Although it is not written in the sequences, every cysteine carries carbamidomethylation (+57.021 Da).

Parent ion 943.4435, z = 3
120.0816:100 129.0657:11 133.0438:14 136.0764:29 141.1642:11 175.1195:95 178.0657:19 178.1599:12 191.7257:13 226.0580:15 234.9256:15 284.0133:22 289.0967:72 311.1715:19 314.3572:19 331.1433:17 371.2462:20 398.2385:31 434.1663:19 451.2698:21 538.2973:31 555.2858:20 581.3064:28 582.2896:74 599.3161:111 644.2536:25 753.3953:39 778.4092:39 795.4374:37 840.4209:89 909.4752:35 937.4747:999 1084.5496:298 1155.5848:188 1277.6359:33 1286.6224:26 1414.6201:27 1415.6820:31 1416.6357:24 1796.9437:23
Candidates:
* IGLNNSPVNGNSSCQMAFPSSQSLYR [0.99]
Modifications: only the fixed ones
Calculated monoisotopic mass: 2827.3018 Da
Precursor error: +2.4 ppm
Share of listed intensity explained: 88%
Taxon: Homo sapiens
Measured neutral mass: 2827.309 Da
Residues the ladder does not order: I1-N4, N5-S6, P7-V8, G10-C14, S21-Q22, L24-Y25
Peak labels: 937.47: y8; 1084.55: y9; 1155.58: y10; 599.32: b6; 120.08: F immonium; 175.12: y1; 840.42: y7; 582.29: b6-17; 289.10: internal-CQ; 778.41: b8-17; 753.40: y6; 795.44: b8; 909.48: b9; 538.30: y4; 398.24: b4; 136.08: Y immonium; 581.31: b6-18; 1414.62: b14; 1286.62: y11; 451.27: y3; 311.17: internal-PVN; 331.14: internal-QMA; 133.04: C(cam) immonium

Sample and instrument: Source organism: Homo sapiens. Sample conditions: strain: HEK293T; material: cells; method: Q Exactive, data-dependent MS/MS. The sample was digested using trypsin. Precursors were fragmented using HCD.